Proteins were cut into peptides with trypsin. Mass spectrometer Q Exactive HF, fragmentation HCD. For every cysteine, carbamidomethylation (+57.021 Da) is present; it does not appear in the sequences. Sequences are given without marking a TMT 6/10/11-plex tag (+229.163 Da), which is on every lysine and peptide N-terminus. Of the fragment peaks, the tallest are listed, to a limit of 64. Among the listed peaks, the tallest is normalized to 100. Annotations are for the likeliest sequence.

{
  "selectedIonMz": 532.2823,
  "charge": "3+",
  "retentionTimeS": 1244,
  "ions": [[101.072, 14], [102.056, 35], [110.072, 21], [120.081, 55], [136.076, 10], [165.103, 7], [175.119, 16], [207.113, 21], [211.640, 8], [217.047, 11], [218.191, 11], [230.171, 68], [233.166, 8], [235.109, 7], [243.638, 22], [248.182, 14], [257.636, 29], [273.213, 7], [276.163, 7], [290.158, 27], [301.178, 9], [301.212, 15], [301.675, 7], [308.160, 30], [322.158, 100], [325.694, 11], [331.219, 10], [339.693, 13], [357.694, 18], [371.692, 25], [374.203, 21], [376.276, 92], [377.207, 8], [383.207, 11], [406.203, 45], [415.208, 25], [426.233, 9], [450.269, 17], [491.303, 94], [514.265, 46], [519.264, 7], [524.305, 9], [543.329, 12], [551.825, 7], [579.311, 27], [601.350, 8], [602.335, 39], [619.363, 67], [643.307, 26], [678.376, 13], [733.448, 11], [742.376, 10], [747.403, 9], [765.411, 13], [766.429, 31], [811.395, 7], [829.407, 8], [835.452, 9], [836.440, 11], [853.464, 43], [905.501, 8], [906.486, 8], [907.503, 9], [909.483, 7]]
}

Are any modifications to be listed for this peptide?
Affirmative: oxidation on M1.

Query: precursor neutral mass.
Evaluating 3 × (m/z − 1.00728) gives 1593.825 Da.

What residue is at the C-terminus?
K, lysine.

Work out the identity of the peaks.
y1 +K 376.276, y2 +D 491.303, y3 +Q 619.363, y4 +F 766.429, y5 +S 853.464, b1 +M(+15.99) 377.207, b2 +H 514.265, b2++ 257.636, b3 +E 643.307, b3++ 322.158, b4 +V 742.376, b4++ 371.692, b5 +S 829.407, b5++ 415.208, y3-H2O 601.350, y3-NH3 602.335, y3-H2O++ 301.178, y3-NH3++ 301.675, y5-H2O 835.452, y5-NH3 836.440, b2-CH4SO 450.269, b3-CH4SO 579.311, b4-CH4SO 678.376, b5-CH4SO 765.411, b5-H2O 811.395, b5-H2O++ 406.203, int. SF-CO 207.113, int. SF 235.109, imm. Q 101.072, imm. E 102.056, imm. H 110.072, imm. F 120.081, whole tag 230.171

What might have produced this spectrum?
M(+15.99)HEVSFQDK
Match confidence: 99%

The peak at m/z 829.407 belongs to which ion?
Peak at m/z 829.407, assigned b5: the first 5 residues (MHEVS), charge 1+.

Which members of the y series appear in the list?
y1, y2, y3, y4 and y5.

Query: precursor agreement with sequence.
Expected m/z 532.2815; deviation +1.5 ppm.

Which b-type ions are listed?
b1, b2, b3, b4 and b5.